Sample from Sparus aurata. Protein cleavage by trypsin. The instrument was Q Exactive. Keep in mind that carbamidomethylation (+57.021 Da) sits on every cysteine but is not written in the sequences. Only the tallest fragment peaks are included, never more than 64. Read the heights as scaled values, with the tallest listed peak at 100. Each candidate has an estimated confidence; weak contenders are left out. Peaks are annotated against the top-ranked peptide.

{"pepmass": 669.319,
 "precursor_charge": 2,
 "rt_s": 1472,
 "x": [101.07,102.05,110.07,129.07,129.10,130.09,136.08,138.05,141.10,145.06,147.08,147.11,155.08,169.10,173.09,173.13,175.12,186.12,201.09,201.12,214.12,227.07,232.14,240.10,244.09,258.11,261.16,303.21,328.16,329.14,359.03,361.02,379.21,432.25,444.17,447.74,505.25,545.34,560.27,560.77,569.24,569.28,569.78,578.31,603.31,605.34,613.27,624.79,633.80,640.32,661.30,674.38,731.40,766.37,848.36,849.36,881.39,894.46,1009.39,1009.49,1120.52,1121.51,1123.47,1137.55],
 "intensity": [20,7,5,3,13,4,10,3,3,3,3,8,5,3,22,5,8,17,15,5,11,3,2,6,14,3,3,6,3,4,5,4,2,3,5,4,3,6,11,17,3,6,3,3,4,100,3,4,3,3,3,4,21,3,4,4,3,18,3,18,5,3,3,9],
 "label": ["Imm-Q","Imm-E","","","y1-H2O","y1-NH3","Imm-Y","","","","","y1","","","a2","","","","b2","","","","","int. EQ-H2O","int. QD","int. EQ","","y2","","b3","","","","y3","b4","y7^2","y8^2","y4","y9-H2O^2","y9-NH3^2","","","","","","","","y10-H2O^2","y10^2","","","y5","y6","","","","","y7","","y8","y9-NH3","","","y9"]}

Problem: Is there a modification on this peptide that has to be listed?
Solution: Negative.

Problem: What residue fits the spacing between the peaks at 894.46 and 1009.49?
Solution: Observed 115.03, residue mass 115.03, matched to aspartate (D).

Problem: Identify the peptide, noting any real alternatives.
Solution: AEQDYGELERK (almost certain)

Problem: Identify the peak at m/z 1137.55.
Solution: The ion y9 accounts for m/z 1137.55: the last 9 residues (QDYGELERK), charge 1+.

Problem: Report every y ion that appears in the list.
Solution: y1, y2, y3, y4, y5, y6, y7, y8, y9 and y10.

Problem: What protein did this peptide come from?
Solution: Myosin-10-like (myh14, A0A671X9Y8), residues 931 to 941.

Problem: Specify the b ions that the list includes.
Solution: b2, b3 and b4.